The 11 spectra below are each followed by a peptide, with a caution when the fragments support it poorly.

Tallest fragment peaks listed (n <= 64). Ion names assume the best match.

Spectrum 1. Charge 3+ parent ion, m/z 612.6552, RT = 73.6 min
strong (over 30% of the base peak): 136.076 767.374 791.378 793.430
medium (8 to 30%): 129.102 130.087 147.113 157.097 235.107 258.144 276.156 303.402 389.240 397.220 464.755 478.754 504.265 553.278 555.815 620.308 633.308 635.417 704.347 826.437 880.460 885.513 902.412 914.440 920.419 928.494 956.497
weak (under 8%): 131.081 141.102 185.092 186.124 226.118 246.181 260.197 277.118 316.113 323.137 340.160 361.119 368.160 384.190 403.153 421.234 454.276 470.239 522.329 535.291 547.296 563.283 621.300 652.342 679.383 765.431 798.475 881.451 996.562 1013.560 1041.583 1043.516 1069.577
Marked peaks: 147.11 (y1) | 260.20 (y2) | 389.24 (y3) | 563.28 (y4) | 620.31 (y5) | 767.37 (y6) | 384.19 (y6^2) | 880.46 (y7) | 1043.52 (y8) | 826.44 (y13^2) | 185.09 (b2) | 454.28 (b4) | 679.38 (b6) | 793.43 (b7) | 397.22 (b7^2) | 956.50 (b8) | 478.75 (b8^2) | 1069.58 (b9) | 535.29 (b9^2) | 129.10 (y1-H2O) | 130.09 (y1-NH3) | 470.24 (b8-NH3^2) | 157.10 (a2) | 765.43 (a7) | 928.49 (a8) | 1041.58 (a9) | 226.12 (PQ internal) | 340.16 (PQN internal) | 361.12 (GC(+71.04)E internal) | 136.08 (imm Y)
First choice: SPLRPQNYLFGC(+71.04)ELK (0.99)
Chemical formula: C83H130N22O23S | Bond coverage: 11 of 14

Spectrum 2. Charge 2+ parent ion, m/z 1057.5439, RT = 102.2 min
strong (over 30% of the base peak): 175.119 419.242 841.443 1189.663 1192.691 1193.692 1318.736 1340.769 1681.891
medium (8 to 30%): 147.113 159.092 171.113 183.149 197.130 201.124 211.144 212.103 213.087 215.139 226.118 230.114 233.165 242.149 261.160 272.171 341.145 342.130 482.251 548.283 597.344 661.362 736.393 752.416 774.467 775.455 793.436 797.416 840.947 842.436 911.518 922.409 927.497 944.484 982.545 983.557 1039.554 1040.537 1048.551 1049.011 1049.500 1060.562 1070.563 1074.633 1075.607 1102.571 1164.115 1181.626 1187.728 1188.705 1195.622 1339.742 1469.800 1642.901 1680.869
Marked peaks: 175.12 (y1) | 419.24 (y3) | 548.28 (y4) | 661.36 (y5) | 911.52 (y7) | 982.55 (y8) | 1192.69 (y10) | 1339.74 (y11) | 1680.87 (y14) | 840.95 (y14^2) | 261.16 (b2) | 233.17 (a2) | 342.13 (PDE internal) | 841.44 (y14^2+i) | 1193.69 (y10+i)
First choice: LFGDPDEFPLAHLLEPFR selected as M+1 (0.99)
Chemical formula: C101H145N23O27 | Bond coverage: 10 of 17

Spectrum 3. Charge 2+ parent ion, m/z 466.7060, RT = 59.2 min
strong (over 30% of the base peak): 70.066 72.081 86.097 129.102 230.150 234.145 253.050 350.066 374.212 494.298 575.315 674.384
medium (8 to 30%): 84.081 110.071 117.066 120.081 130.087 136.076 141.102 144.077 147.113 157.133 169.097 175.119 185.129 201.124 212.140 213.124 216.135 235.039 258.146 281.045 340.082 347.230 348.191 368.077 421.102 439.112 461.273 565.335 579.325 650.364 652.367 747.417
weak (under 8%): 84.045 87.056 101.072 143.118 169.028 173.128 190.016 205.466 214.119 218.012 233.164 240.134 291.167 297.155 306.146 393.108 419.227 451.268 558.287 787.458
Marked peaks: 147.11 (y1) | 234.15 (y2) | 347.23 (y3) | 494.30 (y4) | 565.34 (y5) | 652.37 (y6) | 281.05 (b2) | 368.08 (b3) | 439.11 (b4) | 129.10 (y1-H2O) | 130.09 (y1-NH3) | 216.14 (y2-H2O) | 350.07 (b3-H2O) | 421.10 (b4-H2O) | 253.05 (a2) | 340.08 (a3) | 306.15 (SAF internal) | 348.19 (FLS internal) | 419.23 (SAFL internal) | 84.05 (imm E-H2O) | 84.08 (imm K-NH3) | 86.10 (imm L/I) | 120.08 (imm F)
First choice: C(+47.98)ESAFLSK (0.85)
Chemical formula: C38H61N9O16S | Bond coverage: 6 of 7

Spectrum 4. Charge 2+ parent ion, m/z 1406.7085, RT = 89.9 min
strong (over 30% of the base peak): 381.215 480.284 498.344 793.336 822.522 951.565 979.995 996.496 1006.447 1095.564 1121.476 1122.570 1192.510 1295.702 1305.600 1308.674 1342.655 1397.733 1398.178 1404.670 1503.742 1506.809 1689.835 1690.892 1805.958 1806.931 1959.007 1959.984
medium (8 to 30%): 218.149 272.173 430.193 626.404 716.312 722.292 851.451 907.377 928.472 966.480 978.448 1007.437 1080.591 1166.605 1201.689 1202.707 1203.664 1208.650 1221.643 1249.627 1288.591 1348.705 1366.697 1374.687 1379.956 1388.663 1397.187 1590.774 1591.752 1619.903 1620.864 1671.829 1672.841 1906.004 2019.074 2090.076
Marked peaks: 218.15 (y2) | 381.22 (y3) | 480.28 (y4) | 851.45 (y7) | 966.48 (y8) | 1122.57 (y10) | 1221.64 (y11) | 1308.67 (y12) | 1506.81 (y14) | 1619.90 (y15) | 1805.96 (y17) | 2019.07 (y19) | 2090.08 (y20) | 430.19 (b4) | 722.29 (b6) | 793.34 (b7) | 907.38 (b8) | 1006.45 (b9) | 1121.48 (b10) | 1192.51 (b11) | 1305.60 (b12) | 1404.67 (b13) | 1503.74 (b14) | 1590.77 (b15) | 1689.84 (b16) | 1288.59 (b12-NH3) | 1671.83 (b16-H2O) | 1397.19 (parent-H2O^2) | 1672.84 (b16-H2O+i)
First choice: KGEDEYANVDAIVVSVGVDEEIVYAK selected as M+1 (0.99)
Chemical formula: C124H195N29O45 | Bond coverage: 17 of 25

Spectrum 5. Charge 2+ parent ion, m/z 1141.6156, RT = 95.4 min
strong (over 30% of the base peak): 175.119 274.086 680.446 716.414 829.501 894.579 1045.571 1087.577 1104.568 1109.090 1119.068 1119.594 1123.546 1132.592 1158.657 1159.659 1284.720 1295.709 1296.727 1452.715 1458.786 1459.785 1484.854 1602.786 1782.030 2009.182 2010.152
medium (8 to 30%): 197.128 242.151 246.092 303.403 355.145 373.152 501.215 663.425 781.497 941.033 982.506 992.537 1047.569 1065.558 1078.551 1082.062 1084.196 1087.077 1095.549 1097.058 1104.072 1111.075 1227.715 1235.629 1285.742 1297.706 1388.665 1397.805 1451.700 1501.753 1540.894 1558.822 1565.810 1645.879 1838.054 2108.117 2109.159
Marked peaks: 175.12 (y1) | 716.41 (y6) | 829.50 (y7) | 1045.57 (y9) | 1158.66 (y10) | 1295.71 (y11) | 1458.79 (y12) | 1235.63 (b11) | 1451.70 (b13) | 1159.66 (y10+i) | 1452.72 (b13+i) | 1459.79 (y12+i)
First choice: FGLGFNSVYHITDIPIIMSR selected as M+2 (0.90)
Chemical formula: C106H162N26O28S | Bond coverage: 7 of 19

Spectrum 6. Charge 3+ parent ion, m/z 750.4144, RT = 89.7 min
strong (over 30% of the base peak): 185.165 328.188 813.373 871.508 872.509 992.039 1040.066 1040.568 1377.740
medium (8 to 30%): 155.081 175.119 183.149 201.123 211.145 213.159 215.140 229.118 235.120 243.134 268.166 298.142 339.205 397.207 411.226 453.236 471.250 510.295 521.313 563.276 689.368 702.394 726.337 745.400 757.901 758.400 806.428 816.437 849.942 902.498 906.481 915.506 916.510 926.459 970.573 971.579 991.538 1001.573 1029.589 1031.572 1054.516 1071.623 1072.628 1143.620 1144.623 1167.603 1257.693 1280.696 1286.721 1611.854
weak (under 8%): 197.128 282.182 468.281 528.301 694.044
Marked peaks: 175.12 (y1) | 563.28 (y5) | 726.34 (y6) | 813.37 (y7) | 926.46 (y8) | 1054.52 (y9) | 1167.60 (y10) | 1280.70 (y11) | 1377.74 (y12) | 689.37 (y12^2) | 757.90 (y13^2) | 1611.85 (y14) | 806.43 (y14^2) | 849.94 (y15^2) | 906.48 (y16^2) | 991.54 (y18^2) | 1040.07 (y19^2) | 268.17 (b2) | 872.51 (b8) | 155.08 (PG internal) | 183.15 (PL-CO internal) | 201.12 (LS internal) | 211.15 (PL internal) | 235.12 (PH internal) | 468.28 (PGLLS internal) | 758.40 (y13^2+i) | 992.04 (y18^2+i) | 1040.57 (y19^2+i)
First choice: (+57.02)-IPGLLSPHPLLQLSYTATDR (0.60)

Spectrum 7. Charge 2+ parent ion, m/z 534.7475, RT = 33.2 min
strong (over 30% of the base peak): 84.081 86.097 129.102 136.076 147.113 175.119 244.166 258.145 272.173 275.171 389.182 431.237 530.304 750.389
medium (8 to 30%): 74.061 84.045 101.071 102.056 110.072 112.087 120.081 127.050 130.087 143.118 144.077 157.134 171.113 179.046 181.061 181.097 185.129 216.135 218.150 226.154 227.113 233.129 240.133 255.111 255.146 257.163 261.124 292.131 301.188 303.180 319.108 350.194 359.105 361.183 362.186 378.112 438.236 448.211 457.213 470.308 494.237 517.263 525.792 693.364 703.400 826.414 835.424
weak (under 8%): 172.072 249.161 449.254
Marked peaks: 175.12 (y1) | 303.18 (y2) | 431.24 (y3) | 530.30 (y4) | 693.36 (y5) | 750.39 (y6) | 172.07 (b1) | 319.11 (b2) | 255.11 (b2-CH4SO) | 359.11 (b3-NH3) | 144.08 (a1) | 84.05 (imm Q-NH3) | 101.07 (imm Q) | 112.09 (imm R-NH3) | 136.08 (imm Y)
First choice: (+57.02)-NM(+15.99)GYVQQR (0.90)
Chemical formula: C43H69N15O15S | Bond coverage: 7 of 7

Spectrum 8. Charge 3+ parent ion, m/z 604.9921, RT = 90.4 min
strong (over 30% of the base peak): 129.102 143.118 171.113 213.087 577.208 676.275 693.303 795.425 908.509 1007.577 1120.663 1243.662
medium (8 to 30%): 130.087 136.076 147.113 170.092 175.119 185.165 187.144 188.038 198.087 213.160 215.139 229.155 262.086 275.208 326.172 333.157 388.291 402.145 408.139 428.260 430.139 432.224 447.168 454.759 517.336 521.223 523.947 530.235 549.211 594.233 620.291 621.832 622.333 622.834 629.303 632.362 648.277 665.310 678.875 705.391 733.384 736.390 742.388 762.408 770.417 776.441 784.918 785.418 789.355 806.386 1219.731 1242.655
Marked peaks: 147.11 (y1) | 275.21 (y2) | 388.29 (y3) | 517.34 (y4) | 632.36 (y5) | 795.43 (y6) | 908.51 (y7) | 454.76 (y7^2) | 1007.58 (y8) | 1120.66 (y9) | 1219.73 (y10) | 776.44 (y14^2) | 262.09 (b2) | 447.17 (b5) | 594.23 (b6) | 693.30 (b7) | 806.39 (b8) | 129.10 (y1-H2O) | 130.09 (y1-NH3) | 198.09 (b2-CH4SO) | 530.24 (b6-CH4SO) | 629.30 (b7-CH4SO) | 742.39 (b8-CH4SO) | 665.31 (a7) | 185.17 (VL-CO internal) | 213.16 (VL internal) | 333.16 (GGAF internal) | 408.14 (YDE internal) | 521.22 (LYDE internal) | 136.08 (imm Y)
First choice: (+57.02)-GM(+15.99)GGAFVLVLYDEIKK (0.35) / (+57.02)-GM(+15.99)GGAFVLVLYDELKK (0.35)
The sequence fits with Ile and with Leu.

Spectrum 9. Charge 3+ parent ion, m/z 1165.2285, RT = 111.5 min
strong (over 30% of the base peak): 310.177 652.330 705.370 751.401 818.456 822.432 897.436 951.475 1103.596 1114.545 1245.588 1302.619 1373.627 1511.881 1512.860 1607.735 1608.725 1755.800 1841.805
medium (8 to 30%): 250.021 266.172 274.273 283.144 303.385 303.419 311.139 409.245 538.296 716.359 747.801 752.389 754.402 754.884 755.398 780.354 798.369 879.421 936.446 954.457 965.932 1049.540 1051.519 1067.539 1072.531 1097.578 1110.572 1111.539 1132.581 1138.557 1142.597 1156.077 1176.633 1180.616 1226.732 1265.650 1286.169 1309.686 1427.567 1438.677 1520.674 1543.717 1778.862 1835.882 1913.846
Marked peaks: 310.18 (y2) | 409.25 (y3) | 538.30 (y4) | 652.33 (y5) | 751.40 (y6) | 822.43 (y7) | 951.48 (y8) | 1114.55 (y9) | 1245.59 (y10) | 1302.62 (y11) | 1373.63 (y12) | 1520.67 (y13) | 1607.74 (y14) | 1841.81 (y16) | 311.14 (b2) | 798.37 (b7) | 897.44 (b8) | 954.46 (b9) | 1067.54 (b10) | 1180.62 (b11) | 1309.69 (b12) | 1543.72 (y14-CH4SO) | 780.35 (b7-H2O) | 879.42 (b8-H2O) | 936.45 (b9-H2O) | 1049.54 (b10-H2O) | 283.14 (a2) | 1608.73 (y14+i)
First choice: YFTESGLVGLLEQAAASFSM(+15.99)AGMYEAVNEVYK selected as M+2 (0.99)
Chemical formula: C157H235N35O51S2 | Bond coverage: 21 of 31

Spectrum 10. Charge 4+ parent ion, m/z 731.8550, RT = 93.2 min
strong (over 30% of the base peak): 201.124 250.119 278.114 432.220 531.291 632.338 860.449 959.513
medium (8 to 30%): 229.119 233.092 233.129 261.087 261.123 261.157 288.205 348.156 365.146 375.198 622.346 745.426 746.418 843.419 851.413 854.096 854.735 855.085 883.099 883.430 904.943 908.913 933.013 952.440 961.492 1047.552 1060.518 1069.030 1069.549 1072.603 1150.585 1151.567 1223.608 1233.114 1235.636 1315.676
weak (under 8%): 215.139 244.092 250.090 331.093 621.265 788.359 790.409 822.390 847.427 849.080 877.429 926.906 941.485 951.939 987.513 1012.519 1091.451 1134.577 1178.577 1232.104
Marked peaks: 261.16 (y2) | 375.20 (y3) | 432.22 (y4) | 531.29 (y5) | 632.34 (y6) | 745.43 (y7) | 860.45 (y8) | 959.51 (y9) | 1072.60 (y10) | 1315.68 (y12) | 847.43 (y15^2) | 904.94 (y16^2) | 961.49 (y17^2) | 1069.03 (y19^2) | 1150.59 (y20^2) | 1232.10 (y21^2) | 854.10 (y22^3) | 883.10 (y23^3) | 278.11 (b2) | 365.15 (b3) | 926.91 (b15^2) | 843.42 (y8-NH3) | 1060.52 (y19-NH3^2) | 1223.61 (y21-NH3^2) | 261.09 (b2-NH3) | 250.12 (a2) | 201.12 (TV internal) | 215.14 (TI internal) | 229.12 (ID internal) | 233.13 (PY-CO internal) | 244.09 (DQ internal) | 261.12 (PY internal) | 348.16 (YSP internal) | 883.43 (y23^3+i)
First choice: NYSPYYNTIDDLKDQIVDLTVGNNK with a sodium ion in place of a proton (+21.982 Da); the site is not settled (0.90)

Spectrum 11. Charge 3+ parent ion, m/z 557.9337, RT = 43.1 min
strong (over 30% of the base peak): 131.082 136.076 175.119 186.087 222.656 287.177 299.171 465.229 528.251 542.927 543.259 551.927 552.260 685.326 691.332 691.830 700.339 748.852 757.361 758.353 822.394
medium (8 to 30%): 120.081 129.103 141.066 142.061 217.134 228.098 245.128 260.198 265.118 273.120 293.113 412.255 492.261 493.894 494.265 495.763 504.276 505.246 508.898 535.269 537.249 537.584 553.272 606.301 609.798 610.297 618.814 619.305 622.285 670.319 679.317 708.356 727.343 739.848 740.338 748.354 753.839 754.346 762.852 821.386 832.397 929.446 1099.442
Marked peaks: 175.12 (y1) | 222.66 (y3^2) | 287.18 (y4^2) | 504.28 (y7^2) | 618.81 (y9^2) | 700.34 (y10^2) | 757.36 (y11^2) | 505.25 (y11^3) | 273.12 (b2) | 1099.44 (b8) | 495.76 (y7-NH3^2) | 553.27 (y8-NH3^2) | 609.80 (y9-H2O^2) | 610.30 (y9-NH3^2) | 691.33 (y10-H2O^2) | 691.83 (y10-NH3^2) | 748.35 (y11-H2O^2) | 748.85 (y11-NH3^2) | 740.34 (b11-H2O^2) | 131.08 (a1) | 551.93 (parent-H2O^3) | 552.26 (parent-NH3^3) | 136.08 (imm Y)
First choice: (+57.02)-TNYNDRYDEIRR (0.75)

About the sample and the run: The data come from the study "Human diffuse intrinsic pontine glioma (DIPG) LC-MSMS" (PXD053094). Species sampled: Homo sapiens. Recorded for this sample: material: anti-Flag immunoprecipitate from whole-cell lysate; extract: Flag affinity pull-down, SDS-PAGE gel bands. Proteins were subjected to digestion with trypsin. The spectra come from Q Exactive HF, and fragmentation was by HCD.